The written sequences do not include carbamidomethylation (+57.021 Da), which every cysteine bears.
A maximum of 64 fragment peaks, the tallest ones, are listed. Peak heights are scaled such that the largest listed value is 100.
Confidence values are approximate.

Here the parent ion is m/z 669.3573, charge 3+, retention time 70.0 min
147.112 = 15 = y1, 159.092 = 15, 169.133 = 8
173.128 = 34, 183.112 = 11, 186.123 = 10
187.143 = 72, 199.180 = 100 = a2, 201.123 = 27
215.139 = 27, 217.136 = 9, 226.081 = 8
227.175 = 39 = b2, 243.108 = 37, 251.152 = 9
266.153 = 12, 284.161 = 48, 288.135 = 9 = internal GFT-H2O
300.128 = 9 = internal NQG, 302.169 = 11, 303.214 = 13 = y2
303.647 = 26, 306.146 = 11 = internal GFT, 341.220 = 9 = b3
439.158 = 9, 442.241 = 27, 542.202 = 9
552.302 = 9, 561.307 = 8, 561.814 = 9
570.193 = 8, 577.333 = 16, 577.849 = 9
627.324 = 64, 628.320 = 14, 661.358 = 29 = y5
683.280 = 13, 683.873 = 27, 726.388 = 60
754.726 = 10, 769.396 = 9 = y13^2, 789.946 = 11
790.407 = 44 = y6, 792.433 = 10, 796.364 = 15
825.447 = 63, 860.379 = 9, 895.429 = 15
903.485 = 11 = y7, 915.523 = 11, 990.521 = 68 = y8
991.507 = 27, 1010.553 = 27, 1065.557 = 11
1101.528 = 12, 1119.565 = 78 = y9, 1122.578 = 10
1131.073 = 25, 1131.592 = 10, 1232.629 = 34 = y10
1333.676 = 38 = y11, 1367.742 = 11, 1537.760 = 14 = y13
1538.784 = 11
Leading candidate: LLNQGFTIESIEQTERK
Posterior probability: 0.99
Not ruled out: none close
Mods: none
Chemical formula: C87H144N24O30
Precursor error: +1.0 ppm
Matched intensity: 36%
Cleavages seen: 12 of 16
Measured neutral mass: 2005.050 Da

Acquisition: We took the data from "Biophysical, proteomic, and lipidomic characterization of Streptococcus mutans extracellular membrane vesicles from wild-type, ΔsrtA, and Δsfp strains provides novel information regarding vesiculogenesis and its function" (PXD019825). The sample was taken from Streptococcus mutans serotype C. The proteins underwent trypsin digestion. Mass spectrometer used: Q Exactive HF.